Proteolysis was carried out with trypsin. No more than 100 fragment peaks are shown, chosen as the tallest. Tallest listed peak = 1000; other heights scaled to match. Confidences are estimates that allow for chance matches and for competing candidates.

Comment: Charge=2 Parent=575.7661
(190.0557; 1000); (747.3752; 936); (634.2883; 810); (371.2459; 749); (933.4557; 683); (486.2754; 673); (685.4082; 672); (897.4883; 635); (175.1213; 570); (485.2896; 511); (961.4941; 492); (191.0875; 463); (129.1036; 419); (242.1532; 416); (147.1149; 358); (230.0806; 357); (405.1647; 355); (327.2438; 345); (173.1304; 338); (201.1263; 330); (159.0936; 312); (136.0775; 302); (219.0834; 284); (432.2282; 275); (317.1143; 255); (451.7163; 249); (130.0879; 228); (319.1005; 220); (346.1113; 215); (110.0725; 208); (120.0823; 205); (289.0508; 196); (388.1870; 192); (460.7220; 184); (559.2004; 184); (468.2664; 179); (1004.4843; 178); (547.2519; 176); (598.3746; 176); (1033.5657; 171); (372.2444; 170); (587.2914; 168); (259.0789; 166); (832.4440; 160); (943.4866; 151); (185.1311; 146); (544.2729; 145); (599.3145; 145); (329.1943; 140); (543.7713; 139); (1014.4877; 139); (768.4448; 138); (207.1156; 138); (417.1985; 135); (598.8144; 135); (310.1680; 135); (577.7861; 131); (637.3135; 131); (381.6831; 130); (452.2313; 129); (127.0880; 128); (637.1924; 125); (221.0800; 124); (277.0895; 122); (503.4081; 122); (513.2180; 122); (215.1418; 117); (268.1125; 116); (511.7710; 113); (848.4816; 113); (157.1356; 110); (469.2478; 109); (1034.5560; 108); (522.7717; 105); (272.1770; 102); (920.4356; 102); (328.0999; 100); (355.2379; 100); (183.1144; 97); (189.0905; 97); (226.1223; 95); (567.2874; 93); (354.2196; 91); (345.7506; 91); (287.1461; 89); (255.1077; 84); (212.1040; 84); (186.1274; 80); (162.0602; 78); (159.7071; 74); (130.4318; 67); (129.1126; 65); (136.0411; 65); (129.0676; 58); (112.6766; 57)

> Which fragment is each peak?
190.0557 b1, 371.2459 y3, 685.4082 y6, 897.4883 y8-64, 175.1213 y1, 485.2896 y4, 961.4941 y8, 319.1005 b2, 468.2664 y4-17, 598.3746 y5, 832.4440 y7, 943.4866 y8-18, 544.2729 precursor-64^2+ M+1, 543.7713 precursor-64^2+, 768.4448 y7-64, 354.2196 y3-17, 162.0602 a1

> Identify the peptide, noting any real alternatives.
(ac)-M(ox)EM(ox)SLNPVR [0.99]

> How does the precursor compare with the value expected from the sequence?
A theoretical m/z of 575.7652 puts the error at +1.6 ppm.

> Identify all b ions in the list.
b1 and b2.

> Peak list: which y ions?
y1, y3, y4, y5, y6, y7 and y8.